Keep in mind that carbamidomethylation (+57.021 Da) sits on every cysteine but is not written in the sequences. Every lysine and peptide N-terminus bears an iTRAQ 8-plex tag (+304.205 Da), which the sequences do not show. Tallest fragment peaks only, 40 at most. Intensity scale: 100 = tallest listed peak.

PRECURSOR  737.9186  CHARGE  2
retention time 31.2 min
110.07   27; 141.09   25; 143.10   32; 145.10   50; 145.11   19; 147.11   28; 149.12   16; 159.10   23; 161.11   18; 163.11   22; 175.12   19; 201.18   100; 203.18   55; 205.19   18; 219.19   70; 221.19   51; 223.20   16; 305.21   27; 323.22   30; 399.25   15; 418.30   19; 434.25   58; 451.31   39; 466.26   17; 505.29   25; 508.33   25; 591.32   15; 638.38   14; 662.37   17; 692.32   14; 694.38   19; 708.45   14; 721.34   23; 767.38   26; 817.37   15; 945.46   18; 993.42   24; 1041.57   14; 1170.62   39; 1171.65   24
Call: EAFDTVGK, 99%
Theoretical neutral mass: 1473.8289 Da; Bond coverage: 5 of 7; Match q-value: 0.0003
Peak identities: tag ion (305.21), b1+ (434.25), y1+ (451.31), b2+ (505.29), y2+ (508.33), y4+ (708.45), b4+ (767.38), y7+ (1041.57)

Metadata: Sampled organism(s): Penaeus vannamei. Sample conditions: material: hepatopancreas; treatment: white spot syndrome virus infection; time: 12 h post infection. The digesting enzyme was trypsin. Data were collected on Q Exactive HF.